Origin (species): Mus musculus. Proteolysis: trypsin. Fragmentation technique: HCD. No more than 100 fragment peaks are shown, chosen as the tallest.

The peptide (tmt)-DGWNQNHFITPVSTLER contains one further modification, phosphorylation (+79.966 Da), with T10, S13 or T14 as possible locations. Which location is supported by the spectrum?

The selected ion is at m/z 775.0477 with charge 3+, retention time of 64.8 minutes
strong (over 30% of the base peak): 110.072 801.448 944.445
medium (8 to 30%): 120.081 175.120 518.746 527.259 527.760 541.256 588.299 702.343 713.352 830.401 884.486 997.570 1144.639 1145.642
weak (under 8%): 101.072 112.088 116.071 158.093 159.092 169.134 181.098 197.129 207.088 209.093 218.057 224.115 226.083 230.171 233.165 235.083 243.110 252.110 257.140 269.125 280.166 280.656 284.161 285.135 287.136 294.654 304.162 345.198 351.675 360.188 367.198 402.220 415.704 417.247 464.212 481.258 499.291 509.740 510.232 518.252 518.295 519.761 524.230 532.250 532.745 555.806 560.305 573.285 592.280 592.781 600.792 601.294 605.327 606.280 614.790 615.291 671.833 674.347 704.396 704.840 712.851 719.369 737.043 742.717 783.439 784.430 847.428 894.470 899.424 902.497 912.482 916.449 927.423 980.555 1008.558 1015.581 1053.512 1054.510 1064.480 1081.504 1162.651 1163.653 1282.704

Localization to T10 is in line with y5 at 605.327, y6 at 704.396 and y7 at 801.448; localization to S13 is not. The ions y5 at 605.327, y6 at 704.396 and y7 at 801.448 fit T10 and not T14. (tmt)-DGWNQNHFIT(ph)PVSTLER, modified at T10.

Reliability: 0.99
Peaks accounted for: {"y1": 175.120, "y2": 304.162, "y3": 417.247, "y4": 518.295, "y5": 605.327, "y6": 704.396, "y7": 801.448, "b1": 345.198, "b2": 402.220, "b3": 588.299, "b4": 702.343, "b5": 830.401, "b6": 944.445, "b7": 1081.504, "b7^2": 541.256, "b8^2": 614.790, "y1-NH3": 158.093, "y2-NH3": 287.136, "y5-NH3^2": 294.654, "y7-H2O": 783.439, "y8-H3PO4": 884.486, "y9-H3PO4": 997.570, "y9-H3PO4^2": 499.291, "y10-H3PO4": 1144.639, "b6-NH3": 927.423, "b7-NH3": 1064.480, "b7-H2O^2": 532.250, "b7-NH3^2": 532.745, "b8-NH3^2": 606.280, "b10-H3PO4^2": 712.851, "a3": 560.305, "a4": 674.347, "a6": 916.449, "a7": 1053.512, "internal PV-CO": 169.134, "internal PV": 197.129, "internal NH-CO": 224.115, "internal NQ": 243.110, "internal NH": 252.110, "internal HF-CO": 257.140, "internal PVS": 284.161, "internal HF": 285.135, "imm(Q)": 101.072, "imm(H)": 110.072, "imm(R-NH3)": 112.088, "imm(F)": 120.081, "imm(W)": 159.092, "tag ion": 230.171, "b8^2+i": 615.291, "a7+i": 1054.510, "y10-H3PO4+i": 1145.642}